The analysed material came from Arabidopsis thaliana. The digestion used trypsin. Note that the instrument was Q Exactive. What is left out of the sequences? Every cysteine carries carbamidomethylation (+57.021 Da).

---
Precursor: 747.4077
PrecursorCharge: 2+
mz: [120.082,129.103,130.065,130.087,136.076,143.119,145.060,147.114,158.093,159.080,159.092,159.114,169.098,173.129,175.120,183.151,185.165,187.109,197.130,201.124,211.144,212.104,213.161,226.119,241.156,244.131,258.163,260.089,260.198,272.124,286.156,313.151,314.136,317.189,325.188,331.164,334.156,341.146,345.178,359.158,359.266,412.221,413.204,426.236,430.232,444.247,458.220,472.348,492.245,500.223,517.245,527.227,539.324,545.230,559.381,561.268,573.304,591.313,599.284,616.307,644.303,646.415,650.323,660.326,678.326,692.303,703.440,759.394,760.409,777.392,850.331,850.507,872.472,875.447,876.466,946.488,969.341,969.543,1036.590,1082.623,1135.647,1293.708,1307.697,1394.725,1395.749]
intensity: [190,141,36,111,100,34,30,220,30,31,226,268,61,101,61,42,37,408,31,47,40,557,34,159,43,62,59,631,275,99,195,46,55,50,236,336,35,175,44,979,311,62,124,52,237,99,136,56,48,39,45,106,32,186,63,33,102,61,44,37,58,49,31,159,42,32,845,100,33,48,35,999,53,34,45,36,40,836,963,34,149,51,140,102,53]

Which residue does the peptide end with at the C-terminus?
Lysine, K.

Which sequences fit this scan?
1. VSGDVWFGSSIVLK: confident

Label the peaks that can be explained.
y1+ (147.114), y2+ (260.198), y3+ (359.266), y4+ (472.348), y5+ (559.381), y6+ (646.415), y7+ (703.440), y8+ (850.507), y9+ (1036.590), y10+ (1135.647), y12+ (1307.697), y13+ (1394.725), b2+ (187.109), b3+ (244.131), b4+ (359.158), b5+ (458.220), b6+ (644.303), y1-H2O+ (129.103), y1-NH3+ (130.087), b2-H2O+ (169.098), b3-H2O+ (226.119), b4-H2O+ (341.146), a2+ (159.114), a4+ (331.164), a5+ (430.232), a6+ (616.307), SG internal (145.060), SI-CO internal (173.129), IV-CO internal (185.165), SI internal (201.124), IV internal (213.161), VW-CO internal (258.163), SGD internal (260.089), GDV internal (272.124), VW internal (286.156), WF internal (334.156), GSSI internal (345.178), Imm-F (120.082), Imm-W (159.092)

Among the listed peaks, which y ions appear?
y1, y2, y3, y4, y5, y6, y7, y8, y9, y10, y12 and y13.